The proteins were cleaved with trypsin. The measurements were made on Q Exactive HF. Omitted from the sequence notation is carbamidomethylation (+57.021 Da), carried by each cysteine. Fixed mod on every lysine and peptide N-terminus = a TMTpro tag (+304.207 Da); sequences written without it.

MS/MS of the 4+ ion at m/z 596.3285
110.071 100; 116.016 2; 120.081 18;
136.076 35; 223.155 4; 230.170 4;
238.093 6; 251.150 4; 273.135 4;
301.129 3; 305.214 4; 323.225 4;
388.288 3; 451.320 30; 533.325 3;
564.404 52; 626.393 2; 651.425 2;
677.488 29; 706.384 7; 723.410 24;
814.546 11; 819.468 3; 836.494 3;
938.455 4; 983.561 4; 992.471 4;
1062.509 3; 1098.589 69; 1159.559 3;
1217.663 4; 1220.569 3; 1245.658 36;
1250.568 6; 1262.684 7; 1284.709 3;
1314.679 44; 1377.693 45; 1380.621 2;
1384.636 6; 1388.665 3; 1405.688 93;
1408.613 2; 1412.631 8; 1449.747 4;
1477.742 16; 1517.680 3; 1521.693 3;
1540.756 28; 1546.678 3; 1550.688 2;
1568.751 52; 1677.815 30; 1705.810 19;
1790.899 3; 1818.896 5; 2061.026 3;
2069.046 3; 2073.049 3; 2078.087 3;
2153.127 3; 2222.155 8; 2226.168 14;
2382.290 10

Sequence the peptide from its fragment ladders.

In neutral form, the 4+ precursor at m/z 596.3285 has a mass of 2381.285 Da.

Start at 19.018 (water plus a proton) and follow the y series from the C-terminus:
y1 451.320: +432.302 = K(+304.21)
y2 564.404: +113.084 = L/I
y3 677.488: +113.084 = L/I
y4 814.546: +137.058 = H
y 1284.709: +470.163 = a gap that this step does not resolve
Remaining mass between the last y ion and MH+: 1097.58 = a gap that this step does not resolve

b ions read from the N-terminal end; the starting point is a proton (1.007):
b 723.410: +722.403 = a gap that this step does not resolve
b 836.494: +113.084 = L/I
b 983.561: +147.067 = F
b 1098.589: +115.028 = D
b 1245.658: +147.069 = F
b 1405.688: +160.030 = C(+57.02)
b 1568.751: +163.063 = Y
b 1705.810: +137.059 = H
b 1818.896: +113.086 = L/I
What is left from the last b ion to MH+ less water: 545.39 = possibly K(+304.21) + L/I (order not shown)

Partial sequence: [722.403]LFDFCYHLLK. L = Leu or Ile.

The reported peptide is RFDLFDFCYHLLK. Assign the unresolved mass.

722.403 = [TMTpro]-RFD (calculated 722.404)
Its calculated mass is 2381.285 Da, and the precursor gives 2381.285.

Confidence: very high
Peak identities:
  451.320 y1
  564.404 y2
  677.488 y3
  814.546 y4
  1284.709 y7
  723.410 b3
  836.494 b4
  983.561 b5
  1098.589 b6
  1245.658 b7
  1405.688 b8
  1568.751 b9
  1705.810 b10
  1818.896 b11
  706.384 b3-NH3
  819.468 b4-NH3
  1388.665 b8-NH3
  1217.663 a7
  1377.693 a8
  1540.756 a9
  1677.815 a10
  1790.899 a11
  2382.290 p
  223.155 int. HL-CO
  251.150 int. HL
  273.135 int. YH-CO
  301.129 int. YH
  110.071 Imm-H
  120.081 Imm-F
  136.076 Imm-Y
  305.214 cleaved tag